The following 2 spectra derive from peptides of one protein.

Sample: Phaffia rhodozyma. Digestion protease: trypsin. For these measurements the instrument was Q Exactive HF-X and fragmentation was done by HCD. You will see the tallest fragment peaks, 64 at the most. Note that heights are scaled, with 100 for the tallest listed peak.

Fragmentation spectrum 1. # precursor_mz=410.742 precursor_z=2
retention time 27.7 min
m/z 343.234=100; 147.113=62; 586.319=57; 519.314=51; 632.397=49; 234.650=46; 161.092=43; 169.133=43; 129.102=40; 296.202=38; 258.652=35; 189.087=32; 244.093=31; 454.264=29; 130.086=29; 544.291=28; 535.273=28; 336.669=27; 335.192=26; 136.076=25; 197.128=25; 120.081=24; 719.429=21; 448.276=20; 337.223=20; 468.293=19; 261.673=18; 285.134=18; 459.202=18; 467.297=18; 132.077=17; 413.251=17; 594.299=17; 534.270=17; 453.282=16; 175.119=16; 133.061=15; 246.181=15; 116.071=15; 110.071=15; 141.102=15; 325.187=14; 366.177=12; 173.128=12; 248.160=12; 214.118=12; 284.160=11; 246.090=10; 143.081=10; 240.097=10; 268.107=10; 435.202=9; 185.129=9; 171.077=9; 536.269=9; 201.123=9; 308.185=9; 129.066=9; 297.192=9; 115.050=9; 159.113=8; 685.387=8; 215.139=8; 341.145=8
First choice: TSLALSTK
Conf.: 99%
Peak labels: [(147.113, "y1"), (519.314, "y5"), (632.397, "y6"), (161.092, "a2"), (129.102, "y1-H2O"), (189.087, "b2"), (130.086, "y1-NH3"), (335.192, "y3"), (719.429, "y7"), (448.276, "y4"), (248.160, "y2"), (284.160, "b3-H2O"), (171.077, "b2-H2O"), (308.185, "y6-NH3^2+")]

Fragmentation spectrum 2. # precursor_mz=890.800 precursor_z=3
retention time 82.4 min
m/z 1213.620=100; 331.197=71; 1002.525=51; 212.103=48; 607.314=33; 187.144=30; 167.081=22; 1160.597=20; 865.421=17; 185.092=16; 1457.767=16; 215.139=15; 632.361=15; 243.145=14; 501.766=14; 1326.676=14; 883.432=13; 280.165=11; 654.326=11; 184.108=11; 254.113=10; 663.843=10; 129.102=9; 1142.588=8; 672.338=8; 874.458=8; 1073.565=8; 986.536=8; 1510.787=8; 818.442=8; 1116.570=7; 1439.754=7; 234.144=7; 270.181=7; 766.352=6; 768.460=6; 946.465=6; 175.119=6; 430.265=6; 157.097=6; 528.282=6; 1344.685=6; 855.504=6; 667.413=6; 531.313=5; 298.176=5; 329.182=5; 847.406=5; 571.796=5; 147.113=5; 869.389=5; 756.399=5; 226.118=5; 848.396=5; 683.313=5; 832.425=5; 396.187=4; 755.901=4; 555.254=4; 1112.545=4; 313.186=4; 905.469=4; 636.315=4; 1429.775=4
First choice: TINKPLTSMSSPSIPNPSWTTVPSK
Conf.: 99%
Peak labels: [(1213.620, "y11"), (331.197, "y3"), (1002.525, "y9"), (212.103, "internal PN"), (607.314, "y11^2+"), (187.144, "a2"), (167.081, "internal SP-H2O"), (1160.597, "b11"), (185.092, "internal SP"), (1457.767, "b14"), (215.139, "b2"), (632.361, "y6"), (243.145, "internal NK"), (501.766, "y9^2+"), (1326.676, "b13-H2O"), (280.165, "internal PSI-H2O"), (184.108, "internal PN-CO"), (129.102, "y1-H2O"), (1142.588, "b11-H2O"), (672.338, "internal PSWTTV"), (874.458, "b17-H2O^2+"), (1073.565, "b10"), (986.536, "b9"), (1510.787, "y14"), (818.442, "y7"), (1116.570, "y10"), (1439.754, "b14-H2O"), (234.144, "y2"), (768.460, "b7"), (430.265, "y4"), (157.097, "y3-H2O^2+"), (528.282, "b10-H2O^2+"), (1344.685, "b13"), (667.413, "b6"), (531.313, "y5"), (298.176, "internal PSI"), (329.182, "b3"), (571.796, "b11-H2O^2+"), (147.113, "y1"), (756.399, "y14^2+ iso1"), (683.313, "internal PNPSWT"), (396.187, "internal PNPS"), (755.901, "y14^2+"), (1112.545, "b21-NH3^2+"), (313.186, "y3-H2O"), (905.469, "y8"), (1429.775, "a14")]

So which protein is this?
Nuclear pore complex protein Nup153 (A0A0F7STS7).

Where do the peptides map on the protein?
TSLALSTK (448-455), TINKPLTSMSSPSIPNPSWTTVPSK (680-704).

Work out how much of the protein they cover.
They cover 3% of the protein, 33 of its 1068 residues.